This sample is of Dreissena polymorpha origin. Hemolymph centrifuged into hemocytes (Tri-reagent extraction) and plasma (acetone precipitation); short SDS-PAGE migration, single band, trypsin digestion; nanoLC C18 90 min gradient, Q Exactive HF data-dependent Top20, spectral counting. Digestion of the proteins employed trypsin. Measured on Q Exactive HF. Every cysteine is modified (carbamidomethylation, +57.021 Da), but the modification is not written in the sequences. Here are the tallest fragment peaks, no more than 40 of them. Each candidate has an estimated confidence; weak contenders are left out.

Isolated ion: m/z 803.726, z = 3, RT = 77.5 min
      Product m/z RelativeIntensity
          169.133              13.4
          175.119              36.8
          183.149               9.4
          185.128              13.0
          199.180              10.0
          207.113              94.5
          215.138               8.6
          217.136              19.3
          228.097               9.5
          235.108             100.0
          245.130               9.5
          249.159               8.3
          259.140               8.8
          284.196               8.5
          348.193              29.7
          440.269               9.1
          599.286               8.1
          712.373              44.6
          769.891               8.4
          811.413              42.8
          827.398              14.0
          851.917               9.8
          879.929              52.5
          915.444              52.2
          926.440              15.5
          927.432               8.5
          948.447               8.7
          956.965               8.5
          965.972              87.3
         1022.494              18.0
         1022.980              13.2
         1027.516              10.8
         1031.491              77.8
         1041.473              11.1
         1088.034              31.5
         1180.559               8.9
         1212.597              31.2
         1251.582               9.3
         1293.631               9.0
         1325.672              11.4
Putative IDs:
#1 AYIMTAGYDIIRDDGIMYATR: very high, 99%
Modifications: none
Theoretical neutral mass: 2408.1505 Da
Share of listed intensity explained: 83%
Protein match: Alpha/beta hydrolase fold-3 domain-containing protein (DPMN_006844, A0A9D4RXU5)
Taxon: Dreissena polymorpha
Precursor neutral mass: 2408.156 Da
Peak assignments:
* 175.119 = y1
* 811.413 = y7
* 926.440 = y8
* 1041.473 = y9
* 599.286 = y10^2
* 712.373 = y12^2
* 769.891 = y13^2
* 879.929 = y15^2
* 915.444 = y16^2
* 965.972 = y17^2
* 1031.491 = y18^2
* 1088.034 = y19^2
* 235.108 = b2
* 348.193 = b3
* 1212.597 = b11
* 259.140 = y2-17
* 1293.631 = y11-17
* 956.965 = y17-18^2
* 1022.494 = y18-18^2
* 1022.980 = b18-18^2
* 207.113 = a2
* 217.136 = internal-IM-28
* 245.130 = internal-IM